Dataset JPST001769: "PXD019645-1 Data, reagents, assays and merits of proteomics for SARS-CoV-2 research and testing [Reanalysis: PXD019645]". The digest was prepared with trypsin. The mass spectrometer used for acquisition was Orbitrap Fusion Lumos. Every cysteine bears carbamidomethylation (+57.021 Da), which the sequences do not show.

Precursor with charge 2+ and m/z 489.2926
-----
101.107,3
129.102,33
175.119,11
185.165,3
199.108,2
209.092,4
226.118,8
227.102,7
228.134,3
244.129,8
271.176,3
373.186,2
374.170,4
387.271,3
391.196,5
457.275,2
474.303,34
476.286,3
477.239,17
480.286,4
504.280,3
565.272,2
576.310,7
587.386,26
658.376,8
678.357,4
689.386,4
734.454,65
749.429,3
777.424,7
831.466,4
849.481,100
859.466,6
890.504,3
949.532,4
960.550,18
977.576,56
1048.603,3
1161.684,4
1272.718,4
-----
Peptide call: KDFISVLR
Match confidence: near certain
Mods: none; Elemental formula: C45H76N12O12; Monoisotopic mass: 976.5706 Da; Precursor mass error: +0.1 ppm; Bond coverage: 6 of 7; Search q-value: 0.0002; Order taken from the database: V6-L7
Identified fragments: y1+ (175.119); y3+ (387.271); y4+ (474.303); y5+ (587.386); y6+ (734.454); y7+ (849.481); b2+ (244.129); b3+ (391.196); b4+ (504.280); y2-NH3+ (271.176); y4-NH3+ (457.275); y7-H2O+ (831.466); b2-H2O+ (226.118); b2-NH3+ (227.102); b3-H2O+ (373.186); b3-NH3+ (374.170); a1+ (101.107); a4+ (476.286); parent-H2O++ (480.286); parent+ (977.576)